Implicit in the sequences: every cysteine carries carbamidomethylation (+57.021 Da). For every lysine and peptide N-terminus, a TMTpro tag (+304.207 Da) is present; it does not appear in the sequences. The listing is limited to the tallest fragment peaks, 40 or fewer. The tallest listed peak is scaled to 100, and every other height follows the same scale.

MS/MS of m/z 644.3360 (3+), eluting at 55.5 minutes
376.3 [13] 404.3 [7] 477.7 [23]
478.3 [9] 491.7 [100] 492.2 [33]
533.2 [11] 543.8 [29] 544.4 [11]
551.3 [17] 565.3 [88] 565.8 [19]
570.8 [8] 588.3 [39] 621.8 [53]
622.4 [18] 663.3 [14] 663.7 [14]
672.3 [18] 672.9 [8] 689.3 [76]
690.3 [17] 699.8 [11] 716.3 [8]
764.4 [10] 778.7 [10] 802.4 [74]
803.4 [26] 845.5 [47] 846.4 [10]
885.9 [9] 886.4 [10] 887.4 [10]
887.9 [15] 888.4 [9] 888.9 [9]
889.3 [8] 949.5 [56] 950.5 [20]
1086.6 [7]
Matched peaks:
- y3, 404.3
- y4, 533.2
- y6, 689.3
- y7, 802.4
- y8, 949.5
- y9, 1086.6
- y9^2+, 543.8
- y13^2+, 778.7
- b1, 376.3
- b3, 588.3
- b4, 716.3
- b5, 845.5
- b6^2+, 491.7
- b7^2+, 565.3
- b8^2+, 621.8
- b10^2+, 699.8
- b11^2+, 764.4
- y11-H2O^2+, 663.3
- y11^2+ or y6-NH3, 672.3
- y6 M+1, 690.3
- y7 M+1, 803.4
- b5 M+1, 846.4
- y8 M+1, 950.5
Best match: APDQEHFLGVEQTR (prob. 0.99)
Error: -0.4 ppm
Matched intensity: 76%
Cleavages seen: 9 of 13
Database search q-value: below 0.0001
Measured neutral mass: 1929.986 Da

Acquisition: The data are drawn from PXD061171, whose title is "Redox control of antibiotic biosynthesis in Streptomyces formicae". The sample under study is from Streptomyces formicae. Recorded for this sample: material: whole-cell biomass; medium: SFM agar; time: 5 days growth. For digestion, trypsin was used. Precursors were fragmented using CID; instrument: Orbitrap Eclipse. Expect fragment mass errors of up to 0.5 m/z.